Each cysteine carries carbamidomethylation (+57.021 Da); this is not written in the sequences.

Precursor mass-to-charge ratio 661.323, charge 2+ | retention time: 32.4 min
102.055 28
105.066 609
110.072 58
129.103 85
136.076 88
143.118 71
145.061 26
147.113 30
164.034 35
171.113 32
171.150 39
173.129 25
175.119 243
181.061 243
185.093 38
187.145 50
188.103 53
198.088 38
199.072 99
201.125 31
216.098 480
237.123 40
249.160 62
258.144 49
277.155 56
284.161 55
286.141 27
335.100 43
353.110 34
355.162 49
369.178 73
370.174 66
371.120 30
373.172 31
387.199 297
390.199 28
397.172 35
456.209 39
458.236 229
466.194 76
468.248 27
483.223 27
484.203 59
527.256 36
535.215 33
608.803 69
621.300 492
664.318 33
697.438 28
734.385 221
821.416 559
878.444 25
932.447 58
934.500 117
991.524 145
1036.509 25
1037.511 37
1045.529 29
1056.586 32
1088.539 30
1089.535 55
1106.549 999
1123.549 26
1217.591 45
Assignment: SQN[+0.9840]GLSIYAPDR (99%)
Modifications: deamidation on N3
Formula: C56H88N16O21
Monoisotopic mass: 1320.6310 Da
Explained intensity: 69%
Bond coverage: 9 of 11
Organism: Photorhabdus laumondii
Precursor neutral mass: 1320.631 Da
Interpreted peaks: 136.076 imm Y, 143.118 int GL-CO, 171.113 int GL, 173.129 int LS-CO, 175.119 y1, 188.103 a2, 198.088 b2-H2O, 199.072 b2-NH3, 201.125 int LS, 216.098 b2, 249.160 int IY-CO, 258.144 int GLS, 277.155 int IY, 286.141 int N[+0.9840]GL, 370.174 y3-NH3, 371.120 b4-NH3, 373.172 int N[+0.9840]GLS, 387.199 y3, 458.236 y4, 483.223 b5-H2O, 484.203 b5-NH3, 608.803 y11-H2O²⁺, 621.300 y5, 734.385 y6, 821.416 y7, 934.500 y8, 991.524 y9, 1088.539 y10-H2O, 1106.549 y10, 1217.591 y11-NH3

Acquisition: This sample is of Photorhabdus laumondii origin. Proteins were digested with trypsin. Instrument: Q Exactive.